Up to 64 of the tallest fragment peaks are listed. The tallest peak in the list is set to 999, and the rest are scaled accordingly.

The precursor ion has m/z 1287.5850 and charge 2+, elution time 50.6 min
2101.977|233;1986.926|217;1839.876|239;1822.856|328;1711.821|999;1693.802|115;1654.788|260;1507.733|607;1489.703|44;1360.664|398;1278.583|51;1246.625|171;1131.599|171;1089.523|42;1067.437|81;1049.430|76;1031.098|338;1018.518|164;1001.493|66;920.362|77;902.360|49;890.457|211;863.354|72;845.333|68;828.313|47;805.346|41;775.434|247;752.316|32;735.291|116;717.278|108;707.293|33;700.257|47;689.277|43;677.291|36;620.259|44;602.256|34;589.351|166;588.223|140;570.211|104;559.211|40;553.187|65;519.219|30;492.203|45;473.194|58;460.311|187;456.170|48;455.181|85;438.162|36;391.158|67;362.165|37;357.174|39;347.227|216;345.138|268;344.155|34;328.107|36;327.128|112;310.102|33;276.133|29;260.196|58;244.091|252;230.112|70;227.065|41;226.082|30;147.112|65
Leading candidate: DQTQDFQGFFNDLQDWELSLK
How sure: strong, 90%
Next best: none found
Calculated mass: 2573.1710 Da
Precursor mass error: -6.1 ppm
Backbone bonds with an ion: 19 of 20
Neutral mass: 2573.155 Da
Stretches of unproven order: D1-Q2
Matched peaks:
2101.977|233 y_17;1986.926|217 ?;1839.876|239 y_15;1822.856|328 y_15-NH3;1711.821|999 y_14;1693.802|115 y_14-H2O;1654.788|260 y_13;1507.733|607 y_12;1489.703|44 ?;1360.664|398 y_11;1278.583|51 precursor-H2O²⁺;1246.625|171 y_10;1131.599|171 y_9;1089.523|42 ?;1067.437|81 b_9;1049.430|76 b_9-H2O;1031.098|338 ?;1018.518|164 y_8;1001.493|66 y_8-NH3;920.362|77 b_8;902.360|49 b_8-H2O;890.457|211 y_7;863.354|72 b_7;845.333|68 b_7-H2O;828.313|47 ?;805.346|41 ?;775.434|247 y_6;752.316|32 ?;735.291|116 b_6;717.278|108 b_6-H2O;707.293|33 a_6;700.257|47 ?;689.277|43 ?;677.291|36 ?;620.259|44 ?;602.256|34 ?;589.351|166 y_5;588.223|140 b_5;570.211|104 b_5-H2O;559.211|40 int(QDWE);553.187|65 ?;519.219|30 int(QDFQ);492.203|45 int(TQDF);473.194|58 b_4;460.311|187 y_4;456.170|48 b_4-NH3;455.181|85 b_4-H2O;438.162|36 ?;391.158|67 int(QDF);362.165|37 ?;357.174|39 int(DLQ);347.227|216 y_3;345.138|268 b_3;344.155|34 ?;328.107|36 ?;327.128|112 b_3-H2O;310.102|33 ?;276.133|29 int(FQ);260.196|58 y_2;244.091|252 b_2;230.112|70 int(QT);227.065|41 b_2-NH3;226.082|30 b_2-H2O;147.112|65 y_1

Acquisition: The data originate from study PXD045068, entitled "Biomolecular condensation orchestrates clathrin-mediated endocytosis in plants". Sample source (organism): Arabidopsis thaliana. Conditions of this sample: strain: PSB-D; material: cell suspension culture. Protein cleavage by trypsin. Data were collected on Q Exactive.